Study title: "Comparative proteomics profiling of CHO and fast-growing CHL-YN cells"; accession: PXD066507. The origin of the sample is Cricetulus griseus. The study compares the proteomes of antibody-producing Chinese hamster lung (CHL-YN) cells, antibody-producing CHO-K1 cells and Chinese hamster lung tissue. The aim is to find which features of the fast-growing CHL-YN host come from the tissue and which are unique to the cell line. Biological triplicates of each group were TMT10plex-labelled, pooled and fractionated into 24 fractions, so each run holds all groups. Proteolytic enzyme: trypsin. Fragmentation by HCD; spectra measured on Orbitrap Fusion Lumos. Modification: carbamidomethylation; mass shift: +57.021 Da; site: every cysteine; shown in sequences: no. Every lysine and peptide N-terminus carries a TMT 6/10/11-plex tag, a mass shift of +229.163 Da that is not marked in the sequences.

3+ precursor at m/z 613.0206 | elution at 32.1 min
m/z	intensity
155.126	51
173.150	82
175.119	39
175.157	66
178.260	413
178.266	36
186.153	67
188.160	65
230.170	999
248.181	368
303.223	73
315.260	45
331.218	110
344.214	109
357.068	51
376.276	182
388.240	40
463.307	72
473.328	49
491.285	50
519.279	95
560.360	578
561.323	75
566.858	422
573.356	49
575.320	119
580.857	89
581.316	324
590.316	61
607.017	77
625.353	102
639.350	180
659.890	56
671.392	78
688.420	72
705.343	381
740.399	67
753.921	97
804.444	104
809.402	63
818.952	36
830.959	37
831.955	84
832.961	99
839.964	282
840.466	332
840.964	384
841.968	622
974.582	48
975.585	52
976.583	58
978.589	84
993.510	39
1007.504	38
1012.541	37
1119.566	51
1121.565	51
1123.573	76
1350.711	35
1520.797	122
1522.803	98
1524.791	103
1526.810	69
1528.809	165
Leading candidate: TGMADSKQPSK, probability 0.99
Molecular formula: C70[13C]12H140N17[15N]3O24S; Calculated monoisotopic mass: 1836.0384 Da; Error: +0.9 ppm; Cleavages seen: 9 of 10; Neutral mass: 1836.040 Da; Residues the ladder does not order: S6-K7
Peak annotations: y(1) at 376.276, y(2) at 463.307, y(3) at 560.360, y(4) at 688.420, y(6)++ at 566.858, y(8)++ at 659.890, y(10)++ at 753.921, b(1) at 331.218, b(2) at 388.240, b(3) at 519.279, b(4) at 590.316, b(5) at 705.343, b(7)++ at 575.320, b(8)++ at 639.350, y(4)-NH3 at 671.392, a(1) at 303.223, a(3) at 491.285, p-H2O+++ at 607.017, internal SKQ at 573.356, cleaved tag at 230.170